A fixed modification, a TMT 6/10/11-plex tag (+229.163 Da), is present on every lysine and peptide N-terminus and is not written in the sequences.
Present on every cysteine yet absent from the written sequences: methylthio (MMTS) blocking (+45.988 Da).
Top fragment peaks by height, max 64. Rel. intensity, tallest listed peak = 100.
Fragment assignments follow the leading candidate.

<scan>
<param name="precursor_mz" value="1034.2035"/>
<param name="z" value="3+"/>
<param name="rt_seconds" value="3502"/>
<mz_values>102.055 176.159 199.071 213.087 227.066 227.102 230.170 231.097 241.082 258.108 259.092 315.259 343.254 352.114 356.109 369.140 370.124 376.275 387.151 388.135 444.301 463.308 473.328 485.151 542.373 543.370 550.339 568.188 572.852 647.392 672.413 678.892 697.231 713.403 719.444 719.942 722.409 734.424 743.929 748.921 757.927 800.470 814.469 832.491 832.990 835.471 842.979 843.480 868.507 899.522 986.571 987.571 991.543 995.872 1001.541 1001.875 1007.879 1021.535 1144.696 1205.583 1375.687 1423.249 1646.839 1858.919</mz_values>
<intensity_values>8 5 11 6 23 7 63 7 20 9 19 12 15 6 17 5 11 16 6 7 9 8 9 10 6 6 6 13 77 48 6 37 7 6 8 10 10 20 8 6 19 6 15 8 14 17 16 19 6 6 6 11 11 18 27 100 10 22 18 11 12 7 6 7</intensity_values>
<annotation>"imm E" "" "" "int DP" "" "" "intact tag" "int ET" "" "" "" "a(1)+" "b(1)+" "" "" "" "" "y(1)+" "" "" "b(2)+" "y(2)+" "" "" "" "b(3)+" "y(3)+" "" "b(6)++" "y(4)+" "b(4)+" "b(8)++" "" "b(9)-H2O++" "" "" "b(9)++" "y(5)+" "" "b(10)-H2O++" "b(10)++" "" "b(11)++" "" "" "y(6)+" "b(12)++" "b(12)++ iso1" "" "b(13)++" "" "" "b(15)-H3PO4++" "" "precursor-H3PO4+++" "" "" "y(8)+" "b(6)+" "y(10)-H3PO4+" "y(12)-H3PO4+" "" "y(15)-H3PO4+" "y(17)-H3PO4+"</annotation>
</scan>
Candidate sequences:
  ITVEKDPDSALGIS(ph)DGETSPSSK 99%
Mass error: +1.7 ppm
Explained intensity: 59%
Bond coverage: 18 of 22
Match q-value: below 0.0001
Species: Mus musculus
Measured neutral mass: 3099.589 Da

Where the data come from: organism=Mus musculus. Conditions of this sample: strain: C57BL/6J; material: quadriceps muscle; extract: TiO2 phosphopeptide enrichment (acetyl-lysine flow-through); sex: female; mixed groups: young, aged, aged + Corylin, pooled reference. Digestion: trypsin. Measurements were performed with Orbitrap Fusion Lumos as the instrument.